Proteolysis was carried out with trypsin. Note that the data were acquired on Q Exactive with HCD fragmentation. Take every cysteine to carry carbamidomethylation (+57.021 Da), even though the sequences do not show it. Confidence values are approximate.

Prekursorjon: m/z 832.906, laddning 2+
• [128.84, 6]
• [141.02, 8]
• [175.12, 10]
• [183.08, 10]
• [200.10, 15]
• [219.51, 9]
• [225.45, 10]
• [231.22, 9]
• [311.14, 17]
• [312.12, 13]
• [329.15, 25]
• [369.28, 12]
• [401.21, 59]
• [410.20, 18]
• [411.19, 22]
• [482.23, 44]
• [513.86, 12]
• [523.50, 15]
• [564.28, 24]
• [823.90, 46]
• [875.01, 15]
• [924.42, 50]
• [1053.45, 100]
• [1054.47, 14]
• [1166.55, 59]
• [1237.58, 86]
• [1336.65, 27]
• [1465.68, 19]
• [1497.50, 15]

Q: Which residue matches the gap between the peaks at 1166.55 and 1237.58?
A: The observed gap, 71.03, agrees with the residue mass of alanine (A), 71.04.

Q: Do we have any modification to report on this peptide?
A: No modification to report.

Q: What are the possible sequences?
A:
  QAEVAIECSIYPER [99%]

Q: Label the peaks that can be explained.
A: y(1) at 175.12, b(2)-NH3 at 183.08, b(2) at 200.10, b(3)-H2O at 311.14, b(3)-NH3 at 312.12, b(3) at 329.15, y(3) at 401.21, b(4)-H2O at 410.20, b(4)-NH3 at 411.19, b(5)-NH3 at 482.23, y(4) at 564.28, prec-H2O 2+ at 823.90, y(7) at 924.42, y(9) at 1166.55, y(10) at 1237.58, y(11) at 1336.65

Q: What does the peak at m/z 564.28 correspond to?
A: m/z 564.28 is labelled y(4), which refers to the last 4 residues (YPER), charge 1+.